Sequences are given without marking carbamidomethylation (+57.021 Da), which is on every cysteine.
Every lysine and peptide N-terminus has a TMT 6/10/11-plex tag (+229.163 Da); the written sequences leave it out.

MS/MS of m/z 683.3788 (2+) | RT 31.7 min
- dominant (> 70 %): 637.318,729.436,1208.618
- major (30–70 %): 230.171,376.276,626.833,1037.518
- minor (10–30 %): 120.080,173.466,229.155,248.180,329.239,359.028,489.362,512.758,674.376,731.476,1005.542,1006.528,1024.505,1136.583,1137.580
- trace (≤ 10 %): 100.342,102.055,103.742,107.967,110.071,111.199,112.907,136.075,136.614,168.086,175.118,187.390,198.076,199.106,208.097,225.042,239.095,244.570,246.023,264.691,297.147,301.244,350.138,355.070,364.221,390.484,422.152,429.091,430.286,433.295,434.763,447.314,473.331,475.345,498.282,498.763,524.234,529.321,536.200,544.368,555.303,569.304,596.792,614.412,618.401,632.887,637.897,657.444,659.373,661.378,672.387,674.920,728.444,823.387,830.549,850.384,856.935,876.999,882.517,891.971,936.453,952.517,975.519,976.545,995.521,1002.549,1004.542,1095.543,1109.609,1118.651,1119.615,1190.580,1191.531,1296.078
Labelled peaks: y2 +PL = 229.155 | y6 = 637.318 | y8 +AD = 823.387 | y9 +I = 936.453 | y10 +T = 1037.518 | b1 +V = 329.239 | b2 +T = 430.286 | b4 +IA = 614.412 | b5 +D = 729.436 | b8 +SGE[+21.9819] = 1024.505 | b9 +L = 1137.580 | a1 = 301.244 | a9 = 1109.609 | precursor-H2O^2 = 674.376 | intact tag = 230.171
Peptide call: VTIADSGELPL with a sodium ion in place of a proton (+21.982 Da); the site is not settled, probability 90%
Protein match: Peptidyl-prolyl cis-trans isomerase (CHLRE_06g284900v5, A8J282)
Location: 212-222

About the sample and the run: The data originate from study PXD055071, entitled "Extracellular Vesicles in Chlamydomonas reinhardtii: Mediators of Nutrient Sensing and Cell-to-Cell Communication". organism=Chlamydomonas reinhardtii. The study examines extracellular vesicles released by the green microalga Chlamydomonas reinhardtii at different growth stages and under nitrogen depletion. EV proteomes were compared across logarithmic growth, nitrogen depletion and plateau (stationary) stage cultures, each in triplicate. Recorded for this sample: material: extracellular vesicles from culture medium. The digesting enzyme was trypsin. Instrument: Orbitrap Fusion; fragmentation: HCD.